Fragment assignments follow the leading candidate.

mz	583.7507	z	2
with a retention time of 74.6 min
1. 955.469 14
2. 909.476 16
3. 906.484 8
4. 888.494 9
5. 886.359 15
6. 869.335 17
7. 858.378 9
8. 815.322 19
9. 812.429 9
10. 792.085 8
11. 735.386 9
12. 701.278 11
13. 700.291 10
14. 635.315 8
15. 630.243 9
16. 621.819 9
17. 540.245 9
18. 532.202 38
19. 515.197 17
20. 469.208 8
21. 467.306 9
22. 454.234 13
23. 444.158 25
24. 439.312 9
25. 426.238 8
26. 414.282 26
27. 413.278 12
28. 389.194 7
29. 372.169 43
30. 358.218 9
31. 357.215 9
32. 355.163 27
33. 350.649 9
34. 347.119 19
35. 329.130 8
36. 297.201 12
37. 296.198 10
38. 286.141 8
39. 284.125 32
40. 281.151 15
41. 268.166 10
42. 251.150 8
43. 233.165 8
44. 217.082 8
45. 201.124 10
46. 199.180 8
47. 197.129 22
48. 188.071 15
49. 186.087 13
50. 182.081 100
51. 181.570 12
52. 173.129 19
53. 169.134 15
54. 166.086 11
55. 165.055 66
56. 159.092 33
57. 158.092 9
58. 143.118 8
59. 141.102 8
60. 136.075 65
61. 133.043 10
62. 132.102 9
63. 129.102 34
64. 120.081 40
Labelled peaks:
- y1, 182.081
- y2, 281.151
- y6, 635.315
- b2, 186.087
- b3, 372.169
- b4, 532.202
- b6, 700.291
- b7, 815.322
- b8, 886.359
- b8-NH3, 869.335
- a2, 158.092
- PAD internal, 284.125
- DAV internal, 286.141
- C(cam)PA internal, 329.130
- PADA internal, 355.163
- C(cam)PAD internal, 444.158
- PADAV internal, 454.234
- imm(C(cam)), 133.043
- imm(Y), 136.075
- imm(W), 159.092
Top hit: NAWC(cam)PADAVY
Certainty: near certain, 99%
Modifications: carbamidomethylation on C4
Error: +0.5 ppm
Share of listed intensity explained: 46%
Bonds covered: 7 of 9
Precursor neutral mass: 1165.487 Da
Residues the ladder does not order: N1-A2, P5-A6

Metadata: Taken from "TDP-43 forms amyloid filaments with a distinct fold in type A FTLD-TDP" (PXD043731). Species: Homo sapiens. The proteins underwent chymotrypsin digestion. The instrument in this experiment was Orbitrap Eclipse; ions were fragmented by HCD.